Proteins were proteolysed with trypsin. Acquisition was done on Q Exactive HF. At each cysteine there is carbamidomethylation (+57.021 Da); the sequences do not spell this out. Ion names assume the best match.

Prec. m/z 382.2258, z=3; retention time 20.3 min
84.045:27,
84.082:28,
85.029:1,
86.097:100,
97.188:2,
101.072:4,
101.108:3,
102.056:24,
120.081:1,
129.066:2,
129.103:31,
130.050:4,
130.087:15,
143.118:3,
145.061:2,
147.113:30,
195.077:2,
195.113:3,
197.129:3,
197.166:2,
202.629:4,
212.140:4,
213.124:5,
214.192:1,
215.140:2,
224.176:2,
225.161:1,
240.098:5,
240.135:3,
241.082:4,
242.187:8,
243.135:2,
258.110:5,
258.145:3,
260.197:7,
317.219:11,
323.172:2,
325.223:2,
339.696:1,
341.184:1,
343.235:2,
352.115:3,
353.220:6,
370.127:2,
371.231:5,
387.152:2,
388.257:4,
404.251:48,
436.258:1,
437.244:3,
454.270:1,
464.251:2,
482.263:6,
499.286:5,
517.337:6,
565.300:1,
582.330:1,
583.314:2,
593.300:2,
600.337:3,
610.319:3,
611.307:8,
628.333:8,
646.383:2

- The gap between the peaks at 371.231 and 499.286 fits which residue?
  A difference of 128.055 is observed; it matches glutamine (Q), residue mass 128.059.

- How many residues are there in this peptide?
  The peptide has 10 residues.

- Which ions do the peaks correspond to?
  86.097  immonium L/I
404.251  y(4)
129.103  y(1)-H2O
147.113  y(1)
84.082  immonium K-NH3
84.045  immonium E-H2O
102.056  immonium E
130.087  y(1)-NH3
317.219  y(3)
628.333  b(5)
242.187  b(2)
611.307  b(5)-NH3
260.197  y(2)
517.337  y(5)
353.220  b(3)-H2O
482.263  b(4)-NH3
240.098  internal-EQ-H2O
258.110  internal-EQ
371.231  b(3)
499.286  b(4)
202.629  y(4) 2+
101.072  immonium Q
610.319  b(5)-H2O
258.145  internal-ISG
101.108  a(1)
600.337  a(5)
240.135  internal-ISG-H2O
224.176  b(2)-H2O
387.152  internal-EQE
343.235  a(3)
243.135  internal-LE
145.061  internal-SG
646.383  y(6)
215.140  internal-LE-CO
225.161  b(2)-NH3
214.192  a(2)

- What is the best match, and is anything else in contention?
  1. KLEQEISGLK - 99%